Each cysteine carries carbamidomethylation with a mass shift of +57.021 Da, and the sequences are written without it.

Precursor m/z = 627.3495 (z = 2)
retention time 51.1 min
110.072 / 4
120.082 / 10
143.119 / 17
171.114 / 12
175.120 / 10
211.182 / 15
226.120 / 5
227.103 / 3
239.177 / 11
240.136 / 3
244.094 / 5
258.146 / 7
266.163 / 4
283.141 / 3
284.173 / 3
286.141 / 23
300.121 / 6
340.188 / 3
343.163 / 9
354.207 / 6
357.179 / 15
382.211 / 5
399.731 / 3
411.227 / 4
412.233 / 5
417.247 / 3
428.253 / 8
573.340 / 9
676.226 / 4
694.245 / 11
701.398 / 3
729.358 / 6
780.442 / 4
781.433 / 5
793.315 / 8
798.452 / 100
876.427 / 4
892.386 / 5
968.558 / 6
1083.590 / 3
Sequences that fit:
#1 AVDGIPQGVLER	99%
Calculated mass: 1252.6776 Da
Intensity explained: 60%
Bond coverage: 8 of 11
Source protein: Beta-galactosidase (GLB1, P16278)
Residues: 446-457
Residues whose order the peaks leave open: A1-V2, G8-V9, L10-E11
Labelled peaks: 175.120 y1, 417.247 y3, 573.340 y5, 701.398 y6, 798.452 y7, 399.731 y7++, 968.558 y9, 1083.590 y10, 171.114 b2, 286.141 b3, 343.163 b4, 780.442 y7-H2O, 143.119 a2, 258.146 a3, 226.120 int. PQ, 283.141 int. PQG, 382.211 int. PQGV

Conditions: The analysed material came from Homo sapiens. The technique used to fragment the peptides was HCD.